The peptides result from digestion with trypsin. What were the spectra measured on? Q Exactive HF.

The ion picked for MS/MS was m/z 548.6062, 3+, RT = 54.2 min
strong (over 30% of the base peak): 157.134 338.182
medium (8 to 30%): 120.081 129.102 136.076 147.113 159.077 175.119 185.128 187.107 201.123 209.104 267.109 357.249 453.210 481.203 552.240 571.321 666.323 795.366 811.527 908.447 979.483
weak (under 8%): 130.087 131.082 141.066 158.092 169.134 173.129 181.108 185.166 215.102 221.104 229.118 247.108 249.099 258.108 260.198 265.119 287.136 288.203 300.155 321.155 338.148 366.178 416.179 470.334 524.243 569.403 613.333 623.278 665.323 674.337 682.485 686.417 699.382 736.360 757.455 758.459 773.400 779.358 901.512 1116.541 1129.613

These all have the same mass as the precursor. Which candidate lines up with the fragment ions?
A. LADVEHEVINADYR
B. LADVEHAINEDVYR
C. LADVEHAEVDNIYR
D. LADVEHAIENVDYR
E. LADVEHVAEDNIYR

D = LADVEHAIENVDYR. Count the b and y ions that match: 9 for A, 10 for B, 9 for C, 12 for D and 7 for E.

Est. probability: 0.99
Peak identities:
136.076 Y immonium
157.134 a2
158.092 y1-NH3
175.119 y1
181.108 int. HA-CO
185.128 b2
187.107 int. DV-CO
201.123 int. VE-CO
209.104 int. HA
215.102 int. DV
229.118 int. VE
249.099 int. EH-H2O
267.109 int. EH
300.155 b3
321.155 y2-NH3
338.148 int. EHA
338.182 y2
366.178 int. VEH
453.210 y3
481.203 int. DVEH
665.323 b6
666.323 y5
736.360 b7
795.366 y6
908.447 y7
979.483 y8
1116.541 y9
Another precursor seems to contribute: RFGGQQVLAGEIIVR (3+, m/z 548.32): b6 674.337, y6 686.417, y7 757.455, b7 773.400